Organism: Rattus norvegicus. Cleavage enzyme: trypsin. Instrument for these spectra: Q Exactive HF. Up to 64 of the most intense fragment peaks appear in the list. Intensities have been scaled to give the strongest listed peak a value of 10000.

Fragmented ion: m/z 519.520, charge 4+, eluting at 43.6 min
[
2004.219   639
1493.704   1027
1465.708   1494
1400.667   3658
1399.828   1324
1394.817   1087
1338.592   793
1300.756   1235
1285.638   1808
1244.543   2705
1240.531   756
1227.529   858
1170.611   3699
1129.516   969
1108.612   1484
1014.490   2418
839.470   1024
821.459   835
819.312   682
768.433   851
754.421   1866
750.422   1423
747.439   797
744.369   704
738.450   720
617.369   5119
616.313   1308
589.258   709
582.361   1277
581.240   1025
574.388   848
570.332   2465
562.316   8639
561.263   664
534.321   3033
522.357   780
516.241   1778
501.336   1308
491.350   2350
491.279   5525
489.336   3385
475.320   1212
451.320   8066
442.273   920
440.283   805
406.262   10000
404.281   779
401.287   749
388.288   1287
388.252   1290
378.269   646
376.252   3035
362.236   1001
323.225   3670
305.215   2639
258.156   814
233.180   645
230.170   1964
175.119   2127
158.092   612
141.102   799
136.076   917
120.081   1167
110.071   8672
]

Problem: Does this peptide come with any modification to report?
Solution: Yes, the peptide has a TMTpro tag on the N-terminus and a TMTpro tag on K13.

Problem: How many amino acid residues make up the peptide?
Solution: 13 amino acid residues.

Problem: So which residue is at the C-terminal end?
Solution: Lysine [K].

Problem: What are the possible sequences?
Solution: {"(+304.21)-EGALDDTRDSEMK(+304.21)": 0.98}

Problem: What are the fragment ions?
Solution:
m/z 451.320: y1
m/z 582.361: y2
m/z 1170.611: y7
m/z 1285.638: y8
m/z 1400.667: y9
m/z 491.279: b2
m/z 562.316: b3
m/z 1493.704: b11
m/z 406.262: a1
m/z 534.321: a3
m/z 1465.708: a11
m/z 305.215: intact tag

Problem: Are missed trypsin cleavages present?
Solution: 1: after R8.

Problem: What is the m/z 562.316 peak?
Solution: What appears at m/z 562.316 is b3, namely the first 3 residues (EGA), charge 1+.

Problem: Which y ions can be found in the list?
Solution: y1, y2, y7, y8 and y9.